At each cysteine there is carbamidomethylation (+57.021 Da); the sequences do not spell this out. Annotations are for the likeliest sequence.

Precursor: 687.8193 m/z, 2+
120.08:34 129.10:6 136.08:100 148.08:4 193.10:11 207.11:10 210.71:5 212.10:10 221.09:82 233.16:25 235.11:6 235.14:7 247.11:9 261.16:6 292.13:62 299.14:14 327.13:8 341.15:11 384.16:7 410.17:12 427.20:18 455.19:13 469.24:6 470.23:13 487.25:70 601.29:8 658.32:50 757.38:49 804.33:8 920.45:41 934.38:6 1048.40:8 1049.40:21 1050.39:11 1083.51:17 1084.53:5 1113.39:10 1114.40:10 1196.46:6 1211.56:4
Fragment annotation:
* 487.25 = y4
* 601.29 = y5
* 658.32 = y6
* 757.38 = y7
* 920.45 = y8
* 1083.51 = y9
* 1211.56 = y11
* 221.09 = b2
* 292.13 = b3
* 455.19 = b4
* 129.10 = y1-H2O
* 469.24 = y4-H2O
* 470.23 = y4-NH3
* 193.10 = a2
* 427.20 = a4
* 207.11 = internal AY-CO
* 212.10 = internal NP
* 235.11 = internal AY
* 299.14 = internal YY-CO
* 327.13 = internal YY
* 341.15 = internal PNE
* 136.08 = imm Y
Hits:
  YGAYYVGNPNEK - very high, 99%
PTMs: none
Monoisotopic mass: 1373.6252 Da
Mass error: -0.8 ppm
Bonds covered: 8 of 11
Protein: Delta-lactam-biosynthetic de-N-acteylase (CD630_14300, Q18BV2)
Position in protein: 72-83
Observed mass: 1373.624 Da

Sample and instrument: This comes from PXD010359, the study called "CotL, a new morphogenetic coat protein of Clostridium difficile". The sample derives from Clostridioides difficile 630. Conditions of this sample: strain: 630; material: spores; extract: total spore proteins, urea 8 M. Digestion enzyme: trypsin. MS2 spectra: HCD, acquired on Q Exactive HF.